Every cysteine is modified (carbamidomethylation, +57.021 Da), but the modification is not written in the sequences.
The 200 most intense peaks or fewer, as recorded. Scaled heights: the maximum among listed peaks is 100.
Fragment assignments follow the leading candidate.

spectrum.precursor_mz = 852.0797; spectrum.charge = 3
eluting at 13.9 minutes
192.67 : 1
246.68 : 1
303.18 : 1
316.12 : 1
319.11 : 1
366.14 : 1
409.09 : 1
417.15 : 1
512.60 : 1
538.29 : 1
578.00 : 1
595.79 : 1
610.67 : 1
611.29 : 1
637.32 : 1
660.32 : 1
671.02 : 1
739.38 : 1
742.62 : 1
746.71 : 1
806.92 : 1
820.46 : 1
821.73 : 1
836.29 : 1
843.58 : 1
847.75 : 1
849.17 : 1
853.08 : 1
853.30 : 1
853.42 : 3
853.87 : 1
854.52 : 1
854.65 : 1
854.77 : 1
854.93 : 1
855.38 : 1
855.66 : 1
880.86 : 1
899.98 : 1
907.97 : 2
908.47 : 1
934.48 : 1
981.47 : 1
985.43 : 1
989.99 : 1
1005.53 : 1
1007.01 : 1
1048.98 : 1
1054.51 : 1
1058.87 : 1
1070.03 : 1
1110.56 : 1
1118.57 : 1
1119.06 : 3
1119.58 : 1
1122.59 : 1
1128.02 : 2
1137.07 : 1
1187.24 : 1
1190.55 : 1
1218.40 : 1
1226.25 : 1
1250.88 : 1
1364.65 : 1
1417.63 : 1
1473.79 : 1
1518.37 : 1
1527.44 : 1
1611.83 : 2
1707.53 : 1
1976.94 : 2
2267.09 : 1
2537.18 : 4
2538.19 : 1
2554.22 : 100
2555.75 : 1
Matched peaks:
303.18	y2 +QR
1190.55	y10
595.79	y10++
1005.53	y18++
1070.03	y19++ +E
1118.57	y20++ +P
319.11	b3 +CSA
985.43	b9
1364.65	b13
2554.22	prec
Candidate sequences:
* CSAPEPSQKPPGKPCPGLAYEQR - 0.60
* another sequence or form - 0.40
Neutral mass: 2553.217 Da

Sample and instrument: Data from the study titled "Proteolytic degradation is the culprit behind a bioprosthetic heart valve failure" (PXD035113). organism=Homo sapiens. Enzymatic digestion was performed using trypsin. The instrument was maXis.